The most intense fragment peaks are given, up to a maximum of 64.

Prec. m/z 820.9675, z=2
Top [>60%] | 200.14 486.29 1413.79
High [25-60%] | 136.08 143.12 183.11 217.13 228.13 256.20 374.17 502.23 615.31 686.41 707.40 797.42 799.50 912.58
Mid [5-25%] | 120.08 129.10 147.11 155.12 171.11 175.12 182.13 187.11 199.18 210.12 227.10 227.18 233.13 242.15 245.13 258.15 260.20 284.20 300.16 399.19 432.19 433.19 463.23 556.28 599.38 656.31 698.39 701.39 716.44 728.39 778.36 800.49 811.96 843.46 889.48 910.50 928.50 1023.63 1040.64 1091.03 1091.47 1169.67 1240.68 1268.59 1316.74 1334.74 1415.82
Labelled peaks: y_1 +K (147.11); y_2 +L (260.20); y_4 +PE (486.29); y_5 +L (599.38); y_6 +S (686.41); y_7 +L (799.50); y_8 +I (912.58); y_9 +Q (1040.64); y_10 +E (1169.67); y_11 +F (1316.74); y_12 +P (1413.79); y_12^2 (707.40); b_2 +QV (228.13); y_1-H2O (129.10); y_12-H2O^2 (698.39); b_2-H2O (210.12); a_2 (200.14); parent-H2O^2 (811.96); IL-CO internal (199.18); PF-CO internal (217.13); PE internal (227.10); IL internal (227.18); QI internal (242.15); PF internal (245.13); PFE internal (374.17); PFEQ internal (502.23); PFEQI internal (615.31); imm F (120.08)
Likeliest peptide: QVPFEQILSLPELK (prob. 0.99)
Calculated monoisotopic mass: 1639.9185 Da | Share of listed intensity explained: 67% | Bond coverage: 11 of 13 | Protein match: Calcium and integrin-binding protein 1 (CIB1, Q99828) | Observed mass: 1639.920 Da | Stretches of unproven order: Q1-V2, P11-E12

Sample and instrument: organism=Homo sapiens. Experimental condition: run type: fraction series; strain: Hep3B; material: cells; health: hepatocellular carcinoma; method: Q Exactive, data-dependent LC-MS/MS; fraction: fraction 15. The fragmentation method was HCD.